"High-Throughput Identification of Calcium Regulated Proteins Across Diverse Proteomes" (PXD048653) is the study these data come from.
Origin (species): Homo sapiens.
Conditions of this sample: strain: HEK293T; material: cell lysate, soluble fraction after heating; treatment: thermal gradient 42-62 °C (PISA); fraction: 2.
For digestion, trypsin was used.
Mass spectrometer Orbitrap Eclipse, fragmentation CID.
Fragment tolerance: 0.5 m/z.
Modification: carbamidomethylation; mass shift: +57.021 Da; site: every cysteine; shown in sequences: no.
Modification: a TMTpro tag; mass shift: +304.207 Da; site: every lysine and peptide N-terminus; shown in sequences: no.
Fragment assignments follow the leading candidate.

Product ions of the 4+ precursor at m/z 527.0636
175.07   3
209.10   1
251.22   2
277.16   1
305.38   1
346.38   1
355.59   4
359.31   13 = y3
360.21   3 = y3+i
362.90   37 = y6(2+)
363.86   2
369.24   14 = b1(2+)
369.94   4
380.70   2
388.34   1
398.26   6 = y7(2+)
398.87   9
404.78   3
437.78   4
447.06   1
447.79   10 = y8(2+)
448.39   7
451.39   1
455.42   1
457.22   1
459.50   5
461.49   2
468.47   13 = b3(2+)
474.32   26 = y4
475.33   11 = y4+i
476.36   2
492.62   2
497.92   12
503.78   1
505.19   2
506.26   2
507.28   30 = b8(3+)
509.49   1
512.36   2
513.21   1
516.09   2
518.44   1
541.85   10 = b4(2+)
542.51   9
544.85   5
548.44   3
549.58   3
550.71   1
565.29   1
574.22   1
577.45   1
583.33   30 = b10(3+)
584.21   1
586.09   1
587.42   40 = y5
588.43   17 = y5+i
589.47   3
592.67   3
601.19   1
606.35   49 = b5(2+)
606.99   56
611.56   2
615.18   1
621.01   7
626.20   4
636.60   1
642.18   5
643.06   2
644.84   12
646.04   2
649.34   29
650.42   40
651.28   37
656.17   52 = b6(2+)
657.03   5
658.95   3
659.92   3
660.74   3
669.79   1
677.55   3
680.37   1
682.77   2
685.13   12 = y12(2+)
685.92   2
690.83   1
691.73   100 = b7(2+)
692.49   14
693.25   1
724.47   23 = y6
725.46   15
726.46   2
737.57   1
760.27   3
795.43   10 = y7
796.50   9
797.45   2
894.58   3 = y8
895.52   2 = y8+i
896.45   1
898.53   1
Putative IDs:
1) KPTFEVAHLDLAR, confident, 99%
PTMs: only the fixed ones
Elemental formula: C84[13C]14H159N21[15N]4O25
Calculated monoisotopic mass: 2104.2290 Da
Error: -1.8 ppm
Intensity explained: 57%
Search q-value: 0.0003
Residues the ladder does not order: P2-T3, L11-R13